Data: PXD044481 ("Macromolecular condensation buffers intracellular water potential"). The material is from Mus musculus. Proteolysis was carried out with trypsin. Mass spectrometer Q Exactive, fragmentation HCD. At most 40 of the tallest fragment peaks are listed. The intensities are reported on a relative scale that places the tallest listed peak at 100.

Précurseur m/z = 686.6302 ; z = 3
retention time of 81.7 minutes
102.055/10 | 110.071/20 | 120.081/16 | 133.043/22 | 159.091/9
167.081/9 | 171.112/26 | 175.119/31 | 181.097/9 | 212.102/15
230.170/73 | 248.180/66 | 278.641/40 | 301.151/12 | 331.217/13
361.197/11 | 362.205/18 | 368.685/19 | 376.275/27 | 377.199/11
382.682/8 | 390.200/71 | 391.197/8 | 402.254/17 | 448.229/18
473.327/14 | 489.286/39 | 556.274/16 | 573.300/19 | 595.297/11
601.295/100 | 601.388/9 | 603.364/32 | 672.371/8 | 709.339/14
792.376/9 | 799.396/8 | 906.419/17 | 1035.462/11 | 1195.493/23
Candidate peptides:
  [+229.1629]-C[+57.0215]PNPTC[+57.0215]ENM[+15.9949]NFSWR (almost certain, 99%)
Modifications: a TMT 6/10/11-plex tag on the N-terminus, carbamidomethylation on C1, carbamidomethylation on C6 and oxidation on M9 | Formula: C83[13C]4H129N24[15N]O27S3 | Theoretical neutral mass: 2056.8756 Da | Error: -3.3 ppm | Matched intensity: 54% | Cleavages seen: 8 of 13 | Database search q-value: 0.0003 | Measured neutral mass: 2056.869 Da
Identified fragments: {"b3": 601.295, "intact tag": 230.170, "b1": 390.200, "y1": 175.119, "y9-CH4SO": 1195.493, "imm. C(cam)": 133.043, "a3": 573.300, "a1": 362.205, "y3": 448.229, "y7-CH4SO": 906.419, "imm. F": 120.081, "y5": 709.339, "y8-CH4SO": 1035.462, "y4": 595.297, "y2": 361.197, "imm. E": 102.055, "imm. W": 159.091, "y6-CH4SO": 792.376, "b5": 799.396}